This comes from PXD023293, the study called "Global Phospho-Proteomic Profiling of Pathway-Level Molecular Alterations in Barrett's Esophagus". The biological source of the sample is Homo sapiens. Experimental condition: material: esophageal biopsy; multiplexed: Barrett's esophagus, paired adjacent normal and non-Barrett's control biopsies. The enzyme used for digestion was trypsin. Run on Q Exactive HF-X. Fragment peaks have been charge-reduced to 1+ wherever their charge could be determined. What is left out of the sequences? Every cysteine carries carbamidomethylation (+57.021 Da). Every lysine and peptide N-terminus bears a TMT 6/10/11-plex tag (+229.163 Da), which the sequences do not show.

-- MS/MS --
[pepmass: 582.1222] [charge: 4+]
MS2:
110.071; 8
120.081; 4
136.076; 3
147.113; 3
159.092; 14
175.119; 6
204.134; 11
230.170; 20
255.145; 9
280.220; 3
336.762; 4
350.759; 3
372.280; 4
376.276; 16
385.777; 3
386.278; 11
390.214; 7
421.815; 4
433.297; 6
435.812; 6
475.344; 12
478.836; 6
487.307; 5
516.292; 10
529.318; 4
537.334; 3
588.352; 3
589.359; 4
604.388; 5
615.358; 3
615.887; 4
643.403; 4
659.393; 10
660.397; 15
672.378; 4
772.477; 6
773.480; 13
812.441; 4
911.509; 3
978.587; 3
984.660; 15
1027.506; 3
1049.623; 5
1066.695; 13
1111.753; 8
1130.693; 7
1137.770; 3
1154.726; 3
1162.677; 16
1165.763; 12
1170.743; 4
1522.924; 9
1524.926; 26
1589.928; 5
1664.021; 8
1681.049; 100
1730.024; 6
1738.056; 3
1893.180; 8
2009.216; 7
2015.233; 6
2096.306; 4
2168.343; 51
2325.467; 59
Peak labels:
110.071 → immonium H
230.170 → intact tag
376.276 → y1+
433.297 → y2+
643.403 → y4-H2O+
1170.743 → b6+
1738.056 → y9-NH3+
1893.180 → b10+
2325.467 → p+
First choice: VLELKEHKLDGK 90%
Modified residues: only the fixed ones
Molecular formula: C95[13C]16H189N21[15N]4O27
Share of listed intensity explained: 20%
Bonds covered: 3 of 11
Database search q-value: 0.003
From protein: Heterogeneous nuclear ribonucleoprotein D-like (HNRNPDL, O14979)
Species: Homo sapiens
Precursor neutral mass: 2324.460 Da
Residues the ladder does not order: V1-E6, H7-D10